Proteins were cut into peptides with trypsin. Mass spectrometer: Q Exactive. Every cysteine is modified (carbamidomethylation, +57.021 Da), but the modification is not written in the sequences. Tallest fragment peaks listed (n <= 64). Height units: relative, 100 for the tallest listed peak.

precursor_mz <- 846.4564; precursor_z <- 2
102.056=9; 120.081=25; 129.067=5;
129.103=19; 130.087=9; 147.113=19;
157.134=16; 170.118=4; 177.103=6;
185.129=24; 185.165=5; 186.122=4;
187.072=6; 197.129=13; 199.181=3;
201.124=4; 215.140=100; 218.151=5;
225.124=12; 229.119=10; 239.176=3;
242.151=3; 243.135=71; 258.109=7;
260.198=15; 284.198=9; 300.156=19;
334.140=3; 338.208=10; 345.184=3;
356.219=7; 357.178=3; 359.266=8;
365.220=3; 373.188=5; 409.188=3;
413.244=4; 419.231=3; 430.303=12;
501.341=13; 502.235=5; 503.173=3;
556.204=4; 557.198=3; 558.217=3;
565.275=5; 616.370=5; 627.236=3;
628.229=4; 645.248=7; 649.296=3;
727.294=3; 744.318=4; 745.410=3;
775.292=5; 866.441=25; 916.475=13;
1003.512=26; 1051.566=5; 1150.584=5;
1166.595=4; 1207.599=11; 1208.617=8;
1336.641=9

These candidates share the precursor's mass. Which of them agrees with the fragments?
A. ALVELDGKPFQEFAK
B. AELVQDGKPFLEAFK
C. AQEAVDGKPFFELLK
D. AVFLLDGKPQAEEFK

ALVELDGKPFQEFAK, candidate A. The b and y ion matches total 9 for A, 3 for B, 2 for C and 1 for D.

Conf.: near certain
Explained peaks: imm F at 120.081, y7+ at 866.441, b2+ at 185.129, y1+ at 147.113, y1-H2O+ at 129.103, a2+ at 157.134, y1-NH3+ at 130.087, imm E at 102.056, b3+ at 284.198, internal PFQ at 373.188, internal PFQE at 502.235, y9+ at 1051.566, y2+ at 218.151, y10+ at 1166.595, b4+ at 413.244, y2-NH3+ at 201.124, y3+ at 365.220, internal PFQEF at 649.296
Likely interfering peptide: EILEGFSGNEDAAVIK (2+, m/z 846.43): b2+ at 243.135, y2+ at 260.198, b3+ at 356.219, y3+ at 359.266, y4+ at 430.303, y5+ at 501.341, y6+ at 616.370, y7+ at 745.410, y9+ at 916.475, y10+ at 1003.512, y11+ at 1150.584, y12+ at 1207.599, y13+ at 1336.641